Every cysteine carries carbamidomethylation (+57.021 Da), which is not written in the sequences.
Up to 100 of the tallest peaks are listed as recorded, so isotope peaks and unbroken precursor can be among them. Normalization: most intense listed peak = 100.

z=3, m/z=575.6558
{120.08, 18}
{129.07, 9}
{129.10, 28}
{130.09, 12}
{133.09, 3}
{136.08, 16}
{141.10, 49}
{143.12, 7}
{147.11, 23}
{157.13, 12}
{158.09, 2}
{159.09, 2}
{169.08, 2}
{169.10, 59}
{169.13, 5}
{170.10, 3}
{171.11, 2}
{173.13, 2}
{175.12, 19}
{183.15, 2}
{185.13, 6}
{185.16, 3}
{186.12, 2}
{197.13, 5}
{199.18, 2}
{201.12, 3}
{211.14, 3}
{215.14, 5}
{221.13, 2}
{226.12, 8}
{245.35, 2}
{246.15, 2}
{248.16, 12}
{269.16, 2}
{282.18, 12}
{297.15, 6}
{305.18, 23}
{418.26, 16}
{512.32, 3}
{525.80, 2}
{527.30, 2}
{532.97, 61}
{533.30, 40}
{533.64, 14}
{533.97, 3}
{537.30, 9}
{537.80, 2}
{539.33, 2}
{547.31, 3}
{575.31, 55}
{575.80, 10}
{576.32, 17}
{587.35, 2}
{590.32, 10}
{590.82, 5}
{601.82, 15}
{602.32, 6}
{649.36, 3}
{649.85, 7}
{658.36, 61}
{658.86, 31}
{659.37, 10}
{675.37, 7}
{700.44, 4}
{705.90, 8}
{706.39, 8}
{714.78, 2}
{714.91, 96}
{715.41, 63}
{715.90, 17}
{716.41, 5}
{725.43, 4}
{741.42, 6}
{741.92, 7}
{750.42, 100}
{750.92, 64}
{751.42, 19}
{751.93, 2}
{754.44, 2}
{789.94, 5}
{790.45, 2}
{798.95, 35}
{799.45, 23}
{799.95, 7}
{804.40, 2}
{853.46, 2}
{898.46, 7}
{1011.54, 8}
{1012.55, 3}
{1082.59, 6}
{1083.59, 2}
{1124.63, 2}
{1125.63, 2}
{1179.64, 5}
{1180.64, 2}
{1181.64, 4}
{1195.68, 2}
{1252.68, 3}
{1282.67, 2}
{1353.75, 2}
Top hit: GAPAILERLEQELGTK - 99%
Elemental formula: C75H129N21O25
Calculated monoisotopic mass: 1723.9468 Da
Precursor error: -0.7 ppm
Intensity explained: 80%
Bonds covered: 13 of 15
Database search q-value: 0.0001
From protein: NADH dehydrogenase subunit E (Moth_1719, Q2RHR8)
Species: Moorella thermoacetica
Precursor neutral mass: 1723.946 Da
Residues whose order the peaks leave open: G1-A2, R8-L9
Labelled peaks: 750.42 -> y13++; 714.91 -> y12++; 750.92 -> y13++ 13C; 715.41 -> y12++ 13C; 658.36 -> y11++; 532.97 -> y14+++; 169.10 -> AP internal; 141.10 -> AP-CO internal; 533.30 -> y14+++ 13C; 798.95 -> y14++; 658.86 -> y11++ 13C; 129.10 -> y1-H2O; 799.45 -> y14++ 13C; 147.11 -> y1; 305.18 -> y3; 751.42 -> y13++ 13C2; 715.90 -> y12++ 13C2; 418.26 -> y4; 601.82 -> y10++; 533.64 -> y14+++ 13C2; 282.18 -> PAI internal; 248.16 -> y2; 130.09 -> y1-NH3; 157.13 -> AI-CO internal; 659.37 -> y11++ 13C2; 129.07 -> b2; 537.30 -> y9++; 226.12 -> b3; 706.39 -> y12-NH3++; 705.90 -> y12-H2O++; 143.12 -> LG-CO internal; 741.92 -> y13-NH3++; 675.37 -> y6; 649.85 -> y11-NH3++; 799.95 -> y14++ 13C2; 602.32 -> y10++ 13C; 297.15 -> b4; 185.13 -> AI internal; 741.42 -> y13-H2O++; 789.94 -> y14-H2O++; 716.41 -> y12++ 13C3; 201.12 -> y4-NH3++; 170.10 -> AP internal 13C; 533.97 -> y14+++ 13C3; 547.31 -> y5; 512.32 -> ILER internal; 649.36 -> y11-H2O++; 790.45 -> y14-H2O++ 13C; 751.93 -> y13++ 13C3; 171.11 -> LG internal; 527.30 -> RLEQ internal; 537.80 -> y9++ 13C; 269.16 -> a4; 525.80 -> b10++; 804.40 -> y7

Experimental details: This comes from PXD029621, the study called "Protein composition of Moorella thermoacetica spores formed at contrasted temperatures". Source species: Moorella thermoacetica ATCC 39073. Experimental condition: strain: ATCC 39073; material: spores; treatment: sporulation at 55 °C; medium: meat liver agar; extract: total spore protein extract. The protease here was trypsin. Setup: Exactive Plus, HCD.